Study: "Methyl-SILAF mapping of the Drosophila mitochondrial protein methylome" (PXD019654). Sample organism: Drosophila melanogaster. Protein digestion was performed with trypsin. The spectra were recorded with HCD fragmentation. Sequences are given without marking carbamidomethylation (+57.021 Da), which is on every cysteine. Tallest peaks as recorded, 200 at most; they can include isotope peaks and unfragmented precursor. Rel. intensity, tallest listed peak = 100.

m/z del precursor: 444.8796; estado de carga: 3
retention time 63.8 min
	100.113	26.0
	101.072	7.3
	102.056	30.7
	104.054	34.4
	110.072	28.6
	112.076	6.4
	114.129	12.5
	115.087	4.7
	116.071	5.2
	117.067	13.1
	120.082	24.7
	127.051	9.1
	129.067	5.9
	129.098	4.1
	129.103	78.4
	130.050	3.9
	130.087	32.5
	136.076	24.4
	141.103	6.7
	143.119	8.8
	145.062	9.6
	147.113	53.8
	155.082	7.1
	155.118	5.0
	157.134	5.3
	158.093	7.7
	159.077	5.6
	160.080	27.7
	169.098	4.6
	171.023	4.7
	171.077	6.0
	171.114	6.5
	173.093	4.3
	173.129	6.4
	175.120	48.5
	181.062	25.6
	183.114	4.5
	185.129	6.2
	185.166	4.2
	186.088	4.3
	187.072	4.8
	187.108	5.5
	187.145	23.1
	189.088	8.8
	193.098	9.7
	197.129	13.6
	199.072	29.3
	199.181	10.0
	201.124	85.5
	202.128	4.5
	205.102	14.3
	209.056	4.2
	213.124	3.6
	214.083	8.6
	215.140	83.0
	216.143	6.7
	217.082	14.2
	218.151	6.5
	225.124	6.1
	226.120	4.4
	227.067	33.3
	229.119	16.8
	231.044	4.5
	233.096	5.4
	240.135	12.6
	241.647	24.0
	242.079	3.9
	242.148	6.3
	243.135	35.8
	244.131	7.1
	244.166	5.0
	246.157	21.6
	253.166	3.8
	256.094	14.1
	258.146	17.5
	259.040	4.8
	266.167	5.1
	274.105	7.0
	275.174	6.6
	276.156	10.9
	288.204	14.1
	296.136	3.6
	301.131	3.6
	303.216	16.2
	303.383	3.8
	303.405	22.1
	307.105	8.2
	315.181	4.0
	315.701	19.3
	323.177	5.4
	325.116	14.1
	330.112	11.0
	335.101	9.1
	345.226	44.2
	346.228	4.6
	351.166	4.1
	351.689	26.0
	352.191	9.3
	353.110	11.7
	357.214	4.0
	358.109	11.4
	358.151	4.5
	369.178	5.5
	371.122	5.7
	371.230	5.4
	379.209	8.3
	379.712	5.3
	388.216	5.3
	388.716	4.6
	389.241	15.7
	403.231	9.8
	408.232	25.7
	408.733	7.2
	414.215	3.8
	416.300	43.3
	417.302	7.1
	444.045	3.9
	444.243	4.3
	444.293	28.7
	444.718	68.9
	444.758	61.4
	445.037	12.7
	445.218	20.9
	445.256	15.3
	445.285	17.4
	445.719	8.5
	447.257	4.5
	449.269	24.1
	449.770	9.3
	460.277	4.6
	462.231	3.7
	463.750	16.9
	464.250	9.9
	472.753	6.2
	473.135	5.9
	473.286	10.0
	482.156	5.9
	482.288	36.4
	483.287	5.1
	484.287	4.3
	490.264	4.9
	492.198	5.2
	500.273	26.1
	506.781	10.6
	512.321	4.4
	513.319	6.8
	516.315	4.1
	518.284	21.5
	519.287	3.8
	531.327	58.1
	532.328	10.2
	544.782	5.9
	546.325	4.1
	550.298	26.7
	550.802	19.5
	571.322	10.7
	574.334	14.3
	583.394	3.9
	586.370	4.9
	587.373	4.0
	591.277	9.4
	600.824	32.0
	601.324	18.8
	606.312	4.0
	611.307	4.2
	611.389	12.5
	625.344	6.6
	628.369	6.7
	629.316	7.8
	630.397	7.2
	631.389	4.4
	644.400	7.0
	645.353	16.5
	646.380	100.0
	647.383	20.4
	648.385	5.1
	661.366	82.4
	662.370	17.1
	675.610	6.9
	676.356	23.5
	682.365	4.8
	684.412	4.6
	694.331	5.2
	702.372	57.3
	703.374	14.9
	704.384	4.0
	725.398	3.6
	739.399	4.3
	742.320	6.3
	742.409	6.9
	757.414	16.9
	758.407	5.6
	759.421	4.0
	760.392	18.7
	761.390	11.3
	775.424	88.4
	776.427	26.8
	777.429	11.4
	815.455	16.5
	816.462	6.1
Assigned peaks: 702.372 -> y6; 175.120 -> y1; 345.226 -> y3; 482.288 -> y4; 227.067 -> b2-H2O; 102.056 -> a1; 110.072 -> immonium H; 351.689 -> y6(2+); 408.232 -> y7(2+); 136.076 -> immonium Y; 241.647 -> y4(2+); 246.157 -> y2; 463.750 -> y8-H2O(2+); 645.353 -> y5; 815.455 -> y7; 703.374 -> y6 M+1; 217.082 -> a2; 464.250 -> y8-H2O(2+) M+1; 352.191 -> y6(2+) M+1; 158.093 -> y1-NH3; 408.733 -> y7(2+) M+1; 274.105 -> a3; 242.148 -> y4(2+) M+1; 472.753 -> y8(2+); 816.462 -> y7 M+1; 544.782 -> y10(2+); 371.122 -> b4-H2O; 323.177 -> y5(2+); 483.287 -> y4 M+1; 346.228 -> y3 M+1; 358.151 -> internal-GYH; 704.384 -> y6 M+2
Top hit: EDGSELGYHVAR
P(correct): 0.99
Calculated monoisotopic mass: 1331.6106 Da
Precursor error: +4.8 ppm
Matched intensity: 19%
Cleavages seen: 9 of 11
Protein: Large ribosomal subunit protein mL49 (mRpL49, Q9VYI3)
Precursor neutral mass: 1331.617 Da